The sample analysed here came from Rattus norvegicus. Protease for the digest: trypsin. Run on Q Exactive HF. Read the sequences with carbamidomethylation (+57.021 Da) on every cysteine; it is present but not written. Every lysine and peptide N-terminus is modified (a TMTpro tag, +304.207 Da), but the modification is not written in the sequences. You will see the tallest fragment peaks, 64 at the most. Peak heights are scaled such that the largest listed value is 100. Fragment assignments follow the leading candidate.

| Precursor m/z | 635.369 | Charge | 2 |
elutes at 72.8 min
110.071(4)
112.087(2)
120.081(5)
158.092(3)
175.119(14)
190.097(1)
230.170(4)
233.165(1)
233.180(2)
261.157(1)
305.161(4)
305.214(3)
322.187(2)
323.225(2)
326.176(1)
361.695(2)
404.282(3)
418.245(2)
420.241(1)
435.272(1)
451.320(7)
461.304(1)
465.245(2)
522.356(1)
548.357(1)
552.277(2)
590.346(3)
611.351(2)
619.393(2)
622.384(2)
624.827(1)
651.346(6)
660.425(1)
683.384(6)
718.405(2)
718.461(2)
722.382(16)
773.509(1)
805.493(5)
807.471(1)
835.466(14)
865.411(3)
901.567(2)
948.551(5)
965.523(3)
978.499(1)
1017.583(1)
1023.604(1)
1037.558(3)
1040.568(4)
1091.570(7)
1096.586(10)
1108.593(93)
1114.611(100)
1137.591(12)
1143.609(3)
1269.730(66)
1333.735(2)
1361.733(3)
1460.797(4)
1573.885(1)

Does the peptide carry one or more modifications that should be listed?
No, none.

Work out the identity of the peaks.
y1 +R = 175.119, y2 +F = 322.187, y3 +L = 435.272, y4 +L = 548.357, y5 +A = 619.393, y6 +V = 718.461, y7 +S = 805.493, b1 +C = 465.245, b2 +S = 552.277, b3 +V = 651.346, b4 +A = 722.382, b5 +L = 835.466, b6 +L = 948.551, y1-NH3 = 158.092, y2-NH3 = 305.161, y3-NH3 = 418.245, a5 = 807.471, p = 1269.730, immonium R-NH3 = 112.087, immonium F = 120.081, whole tag = 305.214

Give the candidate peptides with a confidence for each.
CSVALLFR
Confidence: 99%

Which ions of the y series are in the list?
y1, y2, y3, y4, y5, y6 and y7.

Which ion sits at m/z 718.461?
m/z 718.461 is labelled y6, which refers to the last 6 residues (VALLFR), charge 1+.

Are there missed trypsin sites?
The peptide contains none.